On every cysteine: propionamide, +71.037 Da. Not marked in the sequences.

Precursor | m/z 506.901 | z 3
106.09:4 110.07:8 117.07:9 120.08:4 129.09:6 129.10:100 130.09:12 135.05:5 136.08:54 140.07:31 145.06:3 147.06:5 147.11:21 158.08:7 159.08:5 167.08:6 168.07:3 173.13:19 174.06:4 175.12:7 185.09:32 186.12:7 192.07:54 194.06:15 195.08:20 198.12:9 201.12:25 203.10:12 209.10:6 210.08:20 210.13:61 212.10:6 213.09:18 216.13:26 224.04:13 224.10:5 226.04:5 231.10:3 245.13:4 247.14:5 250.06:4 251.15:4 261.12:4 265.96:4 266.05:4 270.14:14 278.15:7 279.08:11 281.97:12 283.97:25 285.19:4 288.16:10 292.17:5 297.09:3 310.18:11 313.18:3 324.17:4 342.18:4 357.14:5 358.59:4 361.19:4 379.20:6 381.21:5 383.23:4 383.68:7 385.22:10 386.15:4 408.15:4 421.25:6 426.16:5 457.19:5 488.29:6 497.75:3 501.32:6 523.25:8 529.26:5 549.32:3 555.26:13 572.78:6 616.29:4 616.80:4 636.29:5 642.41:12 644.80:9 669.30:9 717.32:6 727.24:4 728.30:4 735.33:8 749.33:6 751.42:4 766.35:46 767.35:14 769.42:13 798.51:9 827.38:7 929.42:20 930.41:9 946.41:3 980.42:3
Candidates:
  ETGSSKYPNCAYK (very high)
Modified residues: only the fixed ones; Elemental formula: C65H99N17O23S; Theoretical neutral mass: 1517.6820 Da; Share of listed intensity explained: 36%; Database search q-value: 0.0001; Source protein: Ribonuclease pancreatic (RNASE1, P61823); Measured neutral mass: 1517.681 Da; Order not shown by the fragments: E1-T2
Marked peaks: 129.10: y1-H2O | 130.09: y1-NH3 | 136.08: imm. Y | 147.11: y1 | 203.10: a2 | 213.09: b2-H2O | 231.10: b2 | 310.18: y2 | 357.14: b4-H2O | 361.19: SKY-H2O internal | 379.20: SKY internal | 381.21: y3 | 383.68: y6(2+) | 386.15: PNC internal | 457.19: PNCA internal | 529.26: y8(2+) | 555.26: y4 | 572.78: y9(2+) | 616.29: y10(2+) | 636.29: y11-NH3(2+) | 644.80: y11(2+) | 669.30: y5 | 735.33: b7-H2O | 749.33: y6-NH3 | 766.35: y6 | 929.42: y7

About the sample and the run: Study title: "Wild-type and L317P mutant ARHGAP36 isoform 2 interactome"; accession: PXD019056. The origin of the sample is Mus musculus. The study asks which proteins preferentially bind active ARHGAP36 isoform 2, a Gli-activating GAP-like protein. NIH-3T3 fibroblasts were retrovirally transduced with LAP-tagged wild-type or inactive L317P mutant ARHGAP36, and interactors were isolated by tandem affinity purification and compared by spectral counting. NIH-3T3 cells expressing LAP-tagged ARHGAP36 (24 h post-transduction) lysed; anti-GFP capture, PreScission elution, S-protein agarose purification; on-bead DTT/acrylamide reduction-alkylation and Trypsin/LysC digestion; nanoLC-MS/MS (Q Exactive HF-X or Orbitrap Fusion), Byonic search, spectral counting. Recorded for this sample: strain: NIH-3T3; material: fibroblast cells; treatment: retroviral transduction of ARHGAP36-LAP; time: 24 hours after transduction; medium: DMEM with 10% calf serum; extract: LAP tandem affinity purification (anti-GFP and S-protein beads), on-bead digest. Proteolysis: trypsin.